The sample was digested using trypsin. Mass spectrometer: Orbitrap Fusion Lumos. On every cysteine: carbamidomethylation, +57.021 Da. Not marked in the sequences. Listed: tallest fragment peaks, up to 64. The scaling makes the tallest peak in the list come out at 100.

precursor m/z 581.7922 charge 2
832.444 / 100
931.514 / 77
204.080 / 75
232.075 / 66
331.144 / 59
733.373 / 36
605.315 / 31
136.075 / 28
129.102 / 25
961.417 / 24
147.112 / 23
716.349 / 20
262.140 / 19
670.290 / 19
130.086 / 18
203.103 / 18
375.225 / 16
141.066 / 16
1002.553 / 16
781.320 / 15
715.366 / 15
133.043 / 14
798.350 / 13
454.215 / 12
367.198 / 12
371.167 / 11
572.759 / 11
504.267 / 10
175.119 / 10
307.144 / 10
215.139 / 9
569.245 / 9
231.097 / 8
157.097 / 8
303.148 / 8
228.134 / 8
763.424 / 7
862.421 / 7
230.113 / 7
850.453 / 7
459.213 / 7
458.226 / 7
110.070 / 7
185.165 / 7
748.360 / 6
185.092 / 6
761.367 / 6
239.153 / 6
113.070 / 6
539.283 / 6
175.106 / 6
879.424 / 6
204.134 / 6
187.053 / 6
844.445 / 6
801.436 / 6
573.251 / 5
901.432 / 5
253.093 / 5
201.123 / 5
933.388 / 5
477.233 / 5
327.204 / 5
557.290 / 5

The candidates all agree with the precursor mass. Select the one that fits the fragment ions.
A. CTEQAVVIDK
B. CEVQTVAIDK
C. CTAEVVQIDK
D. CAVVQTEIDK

D.

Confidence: 99%
Annotated peaks:
y1-H2O 129.102
y1-NH3 130.086
a1 133.043
y1 147.112
TE-CO internal 203.103
a2 204.080
VQ internal 228.134
QT internal 230.113
TE internal 231.097
b2 232.075
y2 262.140
a3 303.148
VVQ internal 327.204
b3 331.144
y3 375.225
VQTE internal 458.226
y4 504.267
y5 605.315
y6-H2O 715.366
y6-NH3 716.349
y6 733.373
y7 832.444
y8 931.514
y9 1002.553